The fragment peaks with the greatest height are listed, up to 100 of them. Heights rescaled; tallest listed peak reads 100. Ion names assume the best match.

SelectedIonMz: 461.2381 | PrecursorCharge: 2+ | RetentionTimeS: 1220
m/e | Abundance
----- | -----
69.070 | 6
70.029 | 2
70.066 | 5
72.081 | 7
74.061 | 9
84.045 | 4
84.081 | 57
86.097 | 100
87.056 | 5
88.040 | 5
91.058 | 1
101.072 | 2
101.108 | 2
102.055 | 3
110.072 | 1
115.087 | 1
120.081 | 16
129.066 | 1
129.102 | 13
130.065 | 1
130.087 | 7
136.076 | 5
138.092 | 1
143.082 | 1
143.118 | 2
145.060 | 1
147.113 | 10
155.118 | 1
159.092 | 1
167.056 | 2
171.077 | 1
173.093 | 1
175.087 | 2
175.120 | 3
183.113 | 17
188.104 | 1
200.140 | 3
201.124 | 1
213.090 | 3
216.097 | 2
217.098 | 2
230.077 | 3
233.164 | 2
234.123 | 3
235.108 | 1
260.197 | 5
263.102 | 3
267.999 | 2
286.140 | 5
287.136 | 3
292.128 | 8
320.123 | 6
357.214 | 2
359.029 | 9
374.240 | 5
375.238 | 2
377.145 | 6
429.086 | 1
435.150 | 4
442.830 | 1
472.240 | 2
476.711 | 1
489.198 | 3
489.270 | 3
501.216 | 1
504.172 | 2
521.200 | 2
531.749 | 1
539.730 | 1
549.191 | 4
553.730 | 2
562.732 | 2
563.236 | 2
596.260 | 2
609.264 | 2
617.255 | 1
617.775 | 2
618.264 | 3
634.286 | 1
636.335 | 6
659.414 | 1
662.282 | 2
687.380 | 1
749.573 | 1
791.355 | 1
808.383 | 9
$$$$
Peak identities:
* 147.11 = y_1 +K
* 260.20 = y_2 +I
* 374.24 = y_3 +N
* 489.27 = y_4 +D
* 636.34 = y_5 +F
* 808.38 = y_6 +D[+57.0215]
* 286.14 = b_2 +ID[+57.0215]
* 662.28 = b_5 +FDN
* 129.10 = y_1-H2O
* 130.09 = y_1-NH3
* 357.21 = y_3-NH3
* 472.24 = y_4-NH3
* 791.36 = y_6-NH3
* 634.29 = a_5
* 377.15 = internal-FDN
* 435.15 = internal-D[+57.0215]FD
* 549.19 = internal-D[+57.0215]FDN
* 84.08 = immonium K-NH3
* 86.10 = immonium L/I
* 87.06 = immonium N
* 88.04 = immonium D
* 101.11 = immonium K
* 120.08 = immonium F
Plausible peptides:
1. ID[+57.0215]FDNIK, 0.90
PTMs: carbamidomethylation on D2 | Molecular formula: C41H64N10O14 | Calculated mass: 920.4603 Da | Mass error: +1.4 ppm | Matched intensity: 62% | Bonds covered: 6 of 6 | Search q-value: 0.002 | Protein: Single-stranded nucleic acid-binding protein (SBP1, P10080) | Position in protein: 93-99 | Species: Saccharomyces cerevisiae | Observed mass: 920.462 Da

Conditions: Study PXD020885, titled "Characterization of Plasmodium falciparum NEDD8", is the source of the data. The specimen is from Saccharomyces cerevisiae. Sample details: strain: BY4741; material: anti-HA immunoprecipitate of cell lysate; genotype: rub1 deletion expressing HA-tagged P. falciparum NEDD8; treatment: anti-HA immunoprecipitation; medium: YPD; extract: in-gel tryptic digest. Proteins were proteolysed with trypsin. The instrument in this experiment was Q Exactive HF; ions were fragmented by HCD.